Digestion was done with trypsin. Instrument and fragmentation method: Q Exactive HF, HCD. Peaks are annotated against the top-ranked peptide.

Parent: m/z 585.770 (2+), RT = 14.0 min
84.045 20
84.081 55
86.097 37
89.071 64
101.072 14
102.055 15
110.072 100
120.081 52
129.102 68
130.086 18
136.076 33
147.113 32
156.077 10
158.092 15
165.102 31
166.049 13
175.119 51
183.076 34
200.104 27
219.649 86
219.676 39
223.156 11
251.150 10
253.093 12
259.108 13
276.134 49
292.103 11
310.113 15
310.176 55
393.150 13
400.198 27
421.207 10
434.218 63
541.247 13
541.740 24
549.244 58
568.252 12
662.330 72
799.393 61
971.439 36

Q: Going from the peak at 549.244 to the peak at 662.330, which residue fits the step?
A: Taking the difference yields 113.086, in agreement with leucine or isoleucine (L/I), residue mass 113.084.

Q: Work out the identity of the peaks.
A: y1 = 175.119 | y3 = 434.218 | y4 = 549.244 | y5 = 662.330 | y6 = 799.393 | y6 2+ = 400.198 | y8 = 971.439 | b2 = 200.104 | y1-NH3 = 158.092 | y9-H2O 2+ = 541.247 | y9-NH3 2+ = 541.740 | b2-NH3 = 183.076 | int HL-CO = 223.156 | int HL = 251.150 | int DH = 253.093 | int GDH = 310.113 | immonium Q-NH3 = 84.045 | immonium L/I = 86.097 | immonium Q = 101.072 | immonium H = 110.072

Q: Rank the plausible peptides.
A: AQGDHLDC[+57.0215]VR, 0.99

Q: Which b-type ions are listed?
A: b2.